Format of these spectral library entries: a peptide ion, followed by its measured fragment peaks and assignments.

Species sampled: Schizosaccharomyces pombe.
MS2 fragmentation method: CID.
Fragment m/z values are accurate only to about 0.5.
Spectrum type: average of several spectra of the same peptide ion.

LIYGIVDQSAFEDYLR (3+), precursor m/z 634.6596
{288.30, 10},
{421.70, 32} "y6^2",
{451.40, 13},
{486.50, 11},
{495.70, 14} "b9^2",
{521.70, 42} "b10-H2O^2",
{522.30, 18},
{530.70, 28} "b10^2",
{531.40, 12},
{542.00, 13},
{548.20, 13} "y4-H2O",
{560.20, 29} "b5",
{563.40, 12},
{566.20, 30} "y4",
{572.00, 11},
{581.10, 14},
{585.20, 10},
{587.00, 13},
{591.60, 15},
{595.00, 14},
{599.10, 52},
{603.00, 14},
{604.30, 37} "b11^2",
{605.10, 27},
{608.60, 16},
{609.40, 18},
{613.40, 22},
{614.10, 25},
{616.40, 42},
{617.40, 26},
{620.10, 11},
{621.80, 35},
{622.40, 39} "y10^2",
{623.20, 37},
{625.80, 32},
{626.50, 21},
{659.30, 26} "b6",
{660.40, 10} "b6+i",
{662.70, 12},
{668.70, 13} "b12^2",
{669.40, 13},
{671.20, 25},
{672.10, 32} "y11^2",
{695.20, 52} "y5",
{696.50, 13},
{712.50, 10},
{727.20, 14},
{749.30, 13},
{757.10, 11} "y13^2",
{760.50, 11},
{770.90, 12},
{771.50, 12},
{808.20, 24},
{820.70, 10},
{829.40, 38},
{830.00, 13},
{838.70, 41} "y14^2",
{842.40, 100} "y6",
{843.50, 30} "y6+i",
{864.60, 32} "b15^2",
{886.40, 10},
{913.30, 10} "y7",
{1060.40, 35} "b10",
{1061.50, 12} "b10+i"
P(correct): 0.99

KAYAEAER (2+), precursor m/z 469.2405
{155.20, 2},
{175.10, 5} "y1",
{183.20, 3} "b2-NH3",
{200.10, 4} "b2",
{235.20, 2},
{304.10, 1},
{345.20, 2} "b3-H2O",
{346.20, 3} "b3-NH3",
{363.30, 2} "b3",
{369.80, 1},
{375.20, 13} "y3",
{376.40, 1} "y3+i",
{389.30, 1},
{395.60, 1},
{405.20, 3} "y7^2",
{415.50, 2},
{417.10, 2} "b4-NH3",
{424.90, 1},
{428.20, 1},
{429.50, 2},
{432.90, 1},
{434.20, 4} "b4",
{435.40, 2} "b4+i",
{437.50, 2},
{441.00, 2},
{443.30, 2},
{447.40, 2},
{450.10, 2},
{451.20, 11},
{451.90, 7},
{457.50, 1},
{460.50, 100} "parent-H2O^2",
{461.40, 20},
{486.30, 3} "y4-H2O",
{504.30, 10} "y4",
{505.30, 3} "y4+i",
{545.20, 1},
{546.30, 2},
{563.30, 5} "b5",
{575.20, 17} "y5",
{576.00, 3},
{634.40, 1},
{723.20, 4},
{738.30, 67} "y6",
{739.30, 20} "y6+i",
{745.50, 1},
{763.30, 7} "b7",
{764.30, 2} "b7+i",
{791.40, 1},
{809.30, 81} "y7",
{810.40, 28} "y7+i",
{819.50, 2}
P(correct): 0.99

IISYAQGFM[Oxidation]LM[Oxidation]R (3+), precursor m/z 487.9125
{175.10, 7} "y1",
{199.20, 10} "a2",
{227.20, 11} "b2",
{291.60, 6},
{322.10, 9} "y2",
{338.40, 5},
{365.20, 13} "y5^2",
{367.60, 6},
{393.90, 25} "y6^2",
{409.40, 6},
{423.70, 5},
{426.70, 10},
{431.80, 33} "b8-H2O^2",
{435.20, 25} "y3",
{436.20, 5} "y3+i",
{440.70, 12} "b8^2",
{442.60, 9},
{443.20, 8},
{449.20, 7},
{449.90, 5},
{451.30, 6},
{452.50, 9},
{453.10, 7},
{456.60, 5},
{457.90, 17} "y7^2",
{459.20, 13} "b4-H2O",
{460.60, 8},
{461.60, 6},
{469.30, 19},
{470.20, 20},
{478.40, 25},
{493.60, 5},
{505.20, 6},
{514.40, 7} "b9^2",
{530.40, 7} "b5-H2O",
{542.90, 5},
{548.50, 8},
{565.30, 5} "y4-NH3",
{573.70, 7},
{582.30, 46} "y4",
{583.40, 13} "y4+i",
{586.40, 12},
{587.40, 5},
{592.10, 7},
{593.80, 5},
{609.50, 22},
{610.30, 8},
{611.60, 5},
{616.60, 7},
{618.50, 100} "y10^2",
{619.30, 14},
{635.60, 7},
{644.40, 12} "b11^2",
{652.50, 7},
{658.30, 7},
{674.90, 7} "y11^2",
{676.40, 9} "b6",
{677.50, 5} "b6+i",
{729.40, 8} "y5",
{733.40, 13} "b7",
{765.30, 8},
{786.40, 27} "y6",
{787.30, 8} "y6+i",
{862.30, 6}
P(correct): 0.99

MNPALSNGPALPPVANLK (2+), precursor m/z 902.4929
{445.20, 4} "y4",
{479.10, 5},
{510.10, 3} "b5-NH3",
{527.10, 4},
{564.00, 3},
{570.90, 3},
{574.10, 8},
{575.20, 5},
{592.20, 13},
{593.20, 5},
{641.40, 5} "y6",
{728.30, 5} "b7",
{734.60, 22},
{735.70, 5},
{737.00, 9},
{738.40, 100} "y7",
{739.40, 16} "y7+i",
{755.20, 17},
{756.20, 7},
{766.60, 3},
{768.50, 3},
{771.10, 3},
{772.00, 3},
{773.20, 6},
{774.30, 3},
{779.80, 26} "y16^2",
{780.50, 10},
{785.20, 6} "b8",
{786.40, 4},
{796.40, 7},
{800.00, 4},
{851.40, 6} "y8",
{865.30, 6} "b9-NH3",
{869.70, 3},
{872.20, 3},
{873.40, 6},
{874.30, 4},
{878.80, 4},
{879.40, 3},
{882.80, 5},
{883.50, 21},
{884.40, 18},
{885.40, 20},
{886.40, 5},
{953.20, 4} "b10",
{1019.50, 14} "y10",
{1020.50, 4} "y10+i",
{1030.30, 3},
{1031.20, 8},
{1032.20, 7},
{1048.40, 19} "b11-H2O",
{1049.30, 30} "b11-NH3",
{1050.20, 10} "b11-NH3+i",
{1065.70, 5},
{1066.30, 58} "b11",
{1067.20, 20} "b11+i",
{1076.40, 10} "y11",
{1077.40, 4} "y11+i",
{1190.40, 6} "y12",
{1191.50, 3} "y12+i",
{1277.50, 14} "y13",
{1278.50, 5} "y13+i",
{1359.20, 5},
{1390.50, 4}
P(correct): 0.99

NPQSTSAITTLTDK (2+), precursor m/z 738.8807
{262.30, 3} "y2",
{288.10, 3},
{305.20, 4},
{322.30, 6} "b3-H2O",
{323.40, 6},
{340.30, 7} "b3",
{363.40, 9} "y3",
{409.40, 3},
{440.30, 3},
{458.40, 3},
{464.90, 3},
{476.30, 6} "y4",
{493.10, 5},
{510.20, 5} "b5-H2O",
{520.30, 4},
{524.40, 4},
{562.30, 5},
{577.30, 16} "y5",
{579.70, 3},
{580.40, 4},
{606.60, 3},
{615.60, 9},
{624.50, 26} "y12-H2O^2",
{633.50, 10} "y12^2",
{651.30, 5},
{652.50, 4},
{656.40, 4},
{664.30, 13},
{668.20, 5},
{673.00, 10} "y13-H2O^2",
{678.40, 58} "y6",
{679.50, 16} "y6+i",
{682.00, 100} "y13^2",
{686.50, 4},
{691.90, 3},
{694.60, 3},
{695.70, 5},
{699.70, 3},
{702.40, 7},
{703.70, 9},
{704.50, 4},
{712.30, 22},
{712.90, 8},
{763.40, 4},
{781.40, 3} "b8-H2O",
{782.50, 5},
{791.50, 37} "y7",
{792.60, 13} "y7+i",
{799.50, 5} "b8",
{862.50, 34} "y8",
{863.50, 11} "y8+i",
{900.60, 4} "b9",
{949.60, 32} "y9",
{950.50, 15} "y9+i",
{1050.60, 26} "y10",
{1051.70, 15} "y10+i",
{1097.60, 3} "b11-NH3",
{1101.60, 9},
{1102.70, 4},
{1119.50, 4},
{1137.60, 58} "y11",
{1138.70, 28} "y11+i",
{1265.60, 7} "y12",
{1266.70, 4} "y12+i"
P(correct): 0.99